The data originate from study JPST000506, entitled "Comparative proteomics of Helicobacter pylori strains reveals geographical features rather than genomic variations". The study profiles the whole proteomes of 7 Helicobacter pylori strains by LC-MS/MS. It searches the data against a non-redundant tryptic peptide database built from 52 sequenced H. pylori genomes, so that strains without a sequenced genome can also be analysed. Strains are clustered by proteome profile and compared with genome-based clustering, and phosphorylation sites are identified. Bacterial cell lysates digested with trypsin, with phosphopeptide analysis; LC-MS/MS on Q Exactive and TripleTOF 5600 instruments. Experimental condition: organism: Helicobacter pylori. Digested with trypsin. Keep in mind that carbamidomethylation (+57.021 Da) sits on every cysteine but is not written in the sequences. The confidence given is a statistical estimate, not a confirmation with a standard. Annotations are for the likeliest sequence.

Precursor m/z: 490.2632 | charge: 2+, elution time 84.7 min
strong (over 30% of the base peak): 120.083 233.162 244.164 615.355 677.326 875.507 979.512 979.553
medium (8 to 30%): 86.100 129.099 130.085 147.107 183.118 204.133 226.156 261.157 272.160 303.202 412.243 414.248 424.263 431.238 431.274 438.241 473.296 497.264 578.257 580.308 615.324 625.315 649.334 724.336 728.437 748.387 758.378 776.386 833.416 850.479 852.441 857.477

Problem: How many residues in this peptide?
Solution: Number of residues: 8.

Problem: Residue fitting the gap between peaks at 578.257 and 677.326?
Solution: The difference is 99.069, which corresponds to valine (V), residue mass 99.068.

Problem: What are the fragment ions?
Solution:
204.133  y2
303.202  y3
850.479  y7
578.257  b4
677.326  b5
833.416  b7
130.085  y1-NH3
758.378  b6-H2O
649.334  a5

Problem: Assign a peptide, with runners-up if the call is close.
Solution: EYREVVGK [very strong, 98%]